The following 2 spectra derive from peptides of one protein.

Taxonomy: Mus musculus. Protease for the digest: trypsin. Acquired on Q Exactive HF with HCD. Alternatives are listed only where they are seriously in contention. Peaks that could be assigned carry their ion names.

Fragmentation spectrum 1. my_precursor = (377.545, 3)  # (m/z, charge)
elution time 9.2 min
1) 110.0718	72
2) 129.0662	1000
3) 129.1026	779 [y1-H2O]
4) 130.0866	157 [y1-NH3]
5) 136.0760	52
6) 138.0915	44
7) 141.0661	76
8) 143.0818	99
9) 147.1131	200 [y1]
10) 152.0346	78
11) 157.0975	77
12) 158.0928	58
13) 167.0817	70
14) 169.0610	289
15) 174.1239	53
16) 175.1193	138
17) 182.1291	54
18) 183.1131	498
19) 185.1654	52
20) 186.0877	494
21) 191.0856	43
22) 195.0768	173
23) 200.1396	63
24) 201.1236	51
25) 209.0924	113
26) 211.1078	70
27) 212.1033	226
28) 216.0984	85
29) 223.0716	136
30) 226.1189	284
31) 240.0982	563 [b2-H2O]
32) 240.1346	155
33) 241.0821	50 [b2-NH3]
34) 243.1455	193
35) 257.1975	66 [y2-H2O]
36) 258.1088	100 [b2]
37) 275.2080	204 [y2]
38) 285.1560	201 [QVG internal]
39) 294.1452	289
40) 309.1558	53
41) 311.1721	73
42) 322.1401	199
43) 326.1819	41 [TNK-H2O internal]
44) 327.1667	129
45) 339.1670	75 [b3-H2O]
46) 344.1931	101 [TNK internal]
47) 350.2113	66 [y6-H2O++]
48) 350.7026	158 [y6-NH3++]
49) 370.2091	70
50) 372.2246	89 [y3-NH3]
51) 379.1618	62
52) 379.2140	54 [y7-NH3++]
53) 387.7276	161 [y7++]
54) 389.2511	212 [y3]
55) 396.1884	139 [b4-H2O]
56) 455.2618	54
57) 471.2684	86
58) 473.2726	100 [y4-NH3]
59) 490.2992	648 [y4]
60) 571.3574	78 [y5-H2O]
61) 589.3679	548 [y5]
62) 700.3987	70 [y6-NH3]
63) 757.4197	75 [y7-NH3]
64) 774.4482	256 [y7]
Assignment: EQVGQVTNKK (99%)

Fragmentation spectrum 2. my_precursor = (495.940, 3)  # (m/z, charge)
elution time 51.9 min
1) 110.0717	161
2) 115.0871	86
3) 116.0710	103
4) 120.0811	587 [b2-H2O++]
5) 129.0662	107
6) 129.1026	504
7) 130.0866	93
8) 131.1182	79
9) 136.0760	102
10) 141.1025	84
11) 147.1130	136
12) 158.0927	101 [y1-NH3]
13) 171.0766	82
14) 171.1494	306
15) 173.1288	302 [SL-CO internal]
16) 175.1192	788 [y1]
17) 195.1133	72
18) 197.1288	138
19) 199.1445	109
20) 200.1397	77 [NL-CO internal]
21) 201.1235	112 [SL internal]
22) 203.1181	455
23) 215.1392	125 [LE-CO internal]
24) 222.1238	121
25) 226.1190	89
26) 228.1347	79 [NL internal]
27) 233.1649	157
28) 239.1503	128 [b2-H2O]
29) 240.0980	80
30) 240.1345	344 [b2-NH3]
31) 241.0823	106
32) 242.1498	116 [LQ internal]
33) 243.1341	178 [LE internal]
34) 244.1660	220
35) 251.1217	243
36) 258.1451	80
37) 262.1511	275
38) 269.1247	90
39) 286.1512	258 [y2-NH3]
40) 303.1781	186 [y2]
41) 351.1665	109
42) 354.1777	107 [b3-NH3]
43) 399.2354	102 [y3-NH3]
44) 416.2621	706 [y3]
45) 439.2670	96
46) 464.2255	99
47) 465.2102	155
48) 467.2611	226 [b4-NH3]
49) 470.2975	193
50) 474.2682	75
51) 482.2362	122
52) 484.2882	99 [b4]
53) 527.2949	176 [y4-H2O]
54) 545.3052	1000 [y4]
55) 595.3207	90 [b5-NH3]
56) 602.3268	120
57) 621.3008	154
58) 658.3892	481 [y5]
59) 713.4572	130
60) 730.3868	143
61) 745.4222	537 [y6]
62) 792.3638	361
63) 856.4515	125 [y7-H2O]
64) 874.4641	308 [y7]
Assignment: QKNLQESLELQR (99%)

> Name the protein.
Ciliary rootlet coiled-coil protein 2 (Crocc2, F6XLV1).